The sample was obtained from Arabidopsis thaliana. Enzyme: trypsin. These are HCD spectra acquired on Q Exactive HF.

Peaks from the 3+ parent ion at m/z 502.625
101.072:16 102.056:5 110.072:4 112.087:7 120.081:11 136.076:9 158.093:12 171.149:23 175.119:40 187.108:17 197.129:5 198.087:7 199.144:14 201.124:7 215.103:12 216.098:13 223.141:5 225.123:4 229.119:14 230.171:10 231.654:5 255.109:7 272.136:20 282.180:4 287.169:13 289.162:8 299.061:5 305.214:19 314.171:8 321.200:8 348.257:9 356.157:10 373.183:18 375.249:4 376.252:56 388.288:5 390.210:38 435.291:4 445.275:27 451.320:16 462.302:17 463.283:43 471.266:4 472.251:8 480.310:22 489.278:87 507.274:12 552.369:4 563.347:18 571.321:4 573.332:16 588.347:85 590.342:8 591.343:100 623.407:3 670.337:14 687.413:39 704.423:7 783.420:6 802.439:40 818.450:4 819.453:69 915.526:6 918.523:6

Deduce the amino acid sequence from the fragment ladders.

Taking the precursor at m/z 502.625 with its charge of 3+, we get a neutral mass of 1504.853 Da.

y ions, from the C-terminus, starting at water plus a proton (19.018):
y1 175.119: +156.101 = R
y2 289.162: +114.043 = N
y3 390.210: +101.048 = T
y4 489.278: +99.068 = V
y5 588.347: +99.069 = V
y6 687.413: +99.066 = V
y7 802.439: +115.026 = D
y8 915.526: +113.087 = L/I
The whole peptide (MH+) lies 590.33 above the last y ion, matching a gap of unknown composition

Here is the b series, read from the N-terminus and starting from a proton (1.007):
b1 376.252: +375.245 = A with the terminal +304.21
b2 463.283: +87.031 = S
b3 591.343: +128.060 = Q
b4 704.423: +113.080 = L/I
b5 819.453: +115.030 = D
b6 918.523: +99.070 = V

Match = [TMTpro]-ASQLDVVVTNR, mass (calc.) = 1504.853 Da. Telling L from I takes more than these masses.

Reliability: 99%
Fragment assignments:
ion	m/z
y1	175.119
y2	289.162
y3	390.210
y4	489.278
y5	588.347
y6	687.413
y7	802.439
y8	915.526
b1	376.252
b2	463.283
b3	591.343
b4	704.423
b5	819.453
b6	918.523
y1-NH3	158.093
y2-NH3	272.136
y3-NH3	373.183
y4-H2O	471.266
y4-NH3	472.251
y5-NH3	571.321
b2-H2O	445.275
b3-H2O	573.332
a1	348.257
a2	435.291
a3	563.347
int. VV-CO	171.149
int. DV-CO	187.108
int. SQ-H2O	198.087
int. VV	199.144
int. VT	201.124
int. DV	215.103
int. SQ	216.098
int. LD	229.119
int. DVV	314.171
immonium Q	101.072
immonium R-NH3	112.087
cleaved tag	305.214